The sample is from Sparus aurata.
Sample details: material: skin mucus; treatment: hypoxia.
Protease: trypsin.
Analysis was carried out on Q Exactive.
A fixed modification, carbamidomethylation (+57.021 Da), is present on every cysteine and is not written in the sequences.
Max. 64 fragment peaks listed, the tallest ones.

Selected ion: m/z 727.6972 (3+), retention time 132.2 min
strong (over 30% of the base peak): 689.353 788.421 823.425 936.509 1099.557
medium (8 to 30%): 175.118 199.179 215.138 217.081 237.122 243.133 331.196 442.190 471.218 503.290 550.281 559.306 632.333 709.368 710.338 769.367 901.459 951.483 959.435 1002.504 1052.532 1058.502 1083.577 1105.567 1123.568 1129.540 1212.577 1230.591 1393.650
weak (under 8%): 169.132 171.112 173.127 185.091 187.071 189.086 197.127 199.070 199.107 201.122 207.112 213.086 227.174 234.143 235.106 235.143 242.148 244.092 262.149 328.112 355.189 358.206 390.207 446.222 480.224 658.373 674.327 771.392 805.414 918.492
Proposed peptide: DTEEIRNTVATYVGELQSR - very strong, 99%
Modified residues: none
Molecular formula: C91H149N27O35
Theoretical neutral mass: 2180.0709 Da
Matched intensity: 55%
Cleavages seen: 12 of 18
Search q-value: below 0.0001
Taxon: Sparus aurata
Stretches of unproven order: D1-T2, E3-T8
Peak identities:
int. VA 171.11
int. TV-CO 173.13
y1 175.12
int. GE 187.07
a2 189.09
b2-H2O 199.07
int. TV 201.12
int. EI-CO 215.14
b2 217.08
int. LQ 242.15
int. EI 243.13
y2 262.15
b3-H2O 328.11
y3 390.21
b8-H2O 2+ 471.22
b8 2+ 480.22
y4 503.29
y5 632.33
y6 689.35
y7-NH3 771.39
y7 788.42
y8 951.48
b8 959.44
y9 1052.53
b9 1058.50
y10-H2O 1105.57
y10 1123.57
b10 1129.54
b11-H2O 1212.58
b11 1230.59
b12 1393.65
Further peaks fit a co-eluting peptide: TEAHTGLLLFPTNEVLDPSK, charge 3, m/z 728.05; its peaks: y2 234.14, y3 331.20, y4 446.22, y5 559.31, y6 658.37, b7 710.34, b8 823.43, y8 901.46, b9 936.51, y9 1002.50, b10 1083.58, y10 1099.56